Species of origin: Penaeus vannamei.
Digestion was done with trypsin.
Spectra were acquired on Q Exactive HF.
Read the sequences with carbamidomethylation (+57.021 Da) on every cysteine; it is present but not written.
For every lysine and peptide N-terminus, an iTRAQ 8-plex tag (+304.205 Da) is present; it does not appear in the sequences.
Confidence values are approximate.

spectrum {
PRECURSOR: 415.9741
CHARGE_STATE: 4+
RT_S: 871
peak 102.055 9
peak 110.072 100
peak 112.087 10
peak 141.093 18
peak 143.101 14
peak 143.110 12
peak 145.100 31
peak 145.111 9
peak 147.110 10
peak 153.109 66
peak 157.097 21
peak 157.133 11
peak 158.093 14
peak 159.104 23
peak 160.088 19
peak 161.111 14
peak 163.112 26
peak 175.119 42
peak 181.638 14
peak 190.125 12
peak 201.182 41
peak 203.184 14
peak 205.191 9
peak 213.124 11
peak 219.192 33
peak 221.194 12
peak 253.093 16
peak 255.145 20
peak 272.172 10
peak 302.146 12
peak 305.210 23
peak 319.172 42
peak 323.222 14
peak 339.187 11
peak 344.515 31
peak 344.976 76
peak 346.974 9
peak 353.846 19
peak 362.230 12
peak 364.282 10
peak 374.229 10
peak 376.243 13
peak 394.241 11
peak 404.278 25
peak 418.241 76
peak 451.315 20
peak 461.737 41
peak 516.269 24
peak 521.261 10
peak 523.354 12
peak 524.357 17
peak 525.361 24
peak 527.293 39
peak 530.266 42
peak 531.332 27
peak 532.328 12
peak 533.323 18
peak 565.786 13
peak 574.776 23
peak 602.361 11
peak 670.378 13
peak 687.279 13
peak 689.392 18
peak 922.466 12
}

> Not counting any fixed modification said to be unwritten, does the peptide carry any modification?
No, there is none to report.

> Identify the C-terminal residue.
R, arginine.

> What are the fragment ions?
175.119: y(1) +R, 319.172: y(3) +SG, 160.088: y(3)(2+), 418.241: y(4) +V, 602.361: y(6) +AI, 404.278: b(1) +V, 533.323: b(2) +E, 670.378: b(3) +H, 922.466: b(5) +HD, 461.737: b(5)(2+), 530.266: b(6)(2+) +H, 353.846: b(6)(3+), 565.786: b(7)(2+) +A, 158.093: y(1)-NH3, 302.146: y(3)-NH3, 521.261: b(6)-H2O(2+), 102.055: E immonium, 110.072: H immonium, 112.087: R-NH3 immonium, 305.210: whole tag

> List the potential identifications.
1. VEHHDHAIVSGR 0.99

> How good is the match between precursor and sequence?
The m/z should be 415.9760 in theory, so the error is -4.5 ppm.